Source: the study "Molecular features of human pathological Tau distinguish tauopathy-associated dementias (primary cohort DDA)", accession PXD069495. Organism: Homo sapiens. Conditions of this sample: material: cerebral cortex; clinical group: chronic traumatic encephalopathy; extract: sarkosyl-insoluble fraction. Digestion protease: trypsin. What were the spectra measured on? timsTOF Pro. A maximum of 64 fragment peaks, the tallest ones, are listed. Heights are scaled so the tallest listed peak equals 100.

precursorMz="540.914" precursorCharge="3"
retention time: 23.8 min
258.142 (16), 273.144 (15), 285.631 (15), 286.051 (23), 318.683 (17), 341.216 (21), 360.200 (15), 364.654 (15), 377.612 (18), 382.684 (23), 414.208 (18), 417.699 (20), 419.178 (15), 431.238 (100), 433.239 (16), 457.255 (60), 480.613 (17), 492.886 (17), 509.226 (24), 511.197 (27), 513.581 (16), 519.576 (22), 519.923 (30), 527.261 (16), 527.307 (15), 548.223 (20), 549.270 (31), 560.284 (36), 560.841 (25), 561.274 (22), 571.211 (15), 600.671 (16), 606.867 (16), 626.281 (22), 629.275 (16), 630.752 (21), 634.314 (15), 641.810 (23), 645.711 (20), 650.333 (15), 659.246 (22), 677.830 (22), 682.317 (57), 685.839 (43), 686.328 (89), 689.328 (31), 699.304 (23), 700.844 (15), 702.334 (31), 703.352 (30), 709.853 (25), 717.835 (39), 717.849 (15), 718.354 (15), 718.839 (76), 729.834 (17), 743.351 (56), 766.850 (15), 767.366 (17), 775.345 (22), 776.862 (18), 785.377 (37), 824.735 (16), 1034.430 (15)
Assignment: ADALREEM(ox)EEAANR (near certain)
Modified residues: oxidation on M8; Chemical formula: C63H105N21O27S; Calculated monoisotopic mass: 1619.7209 Da; Intensity explained: 30%; Backbone bonds with an ion: 8 of 13; From protein: Rho GTPase-activating protein 44 (ARHGAP44, Q17R89); Observed mass: 1619.720 Da; Residues the ladder does not order: L4-E7, A12-R14
Peak annotations:
360.20 y(3)
414.21 y(4)-NH3
431.24 y(4)
560.28 y(5)
682.32 y(11)++
685.84 y(12)-CH4SO++
689.33 y(6)
717.84 y(12)++
743.35 y(13)-CH4SO++
766.85 y(13)-NH3++
767.37 b(7)-H2O
775.35 y(13)++
785.38 b(7)